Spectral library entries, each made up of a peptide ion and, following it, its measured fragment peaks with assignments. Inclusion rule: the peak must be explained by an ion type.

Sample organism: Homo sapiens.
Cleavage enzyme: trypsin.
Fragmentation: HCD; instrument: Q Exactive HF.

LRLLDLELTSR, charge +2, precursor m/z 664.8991
102.0551 16 immonium E
112.0880 15 immonium R-NH3
129.1131 13 immonium R
158.0919 19 y1-NH3
175.1192 62 y1
245.1248 17 y2-NH3
253.1659 51 b2-NH3
270.1934 19 b2
366.2482 22 b3-NH3
383.2771 14 b3
476.2803 38 y4
605.3200 17 y5
611.3851 92 b5
655.8918 26 parent-H2O(2+)
656.3922 32 parent-NH3(2+)
718.4150 100 y6
833.4316 34 y7
853.5064 39 b7
946.5155 17 y8
1059.6008 53 y9
Posterior probability: 99%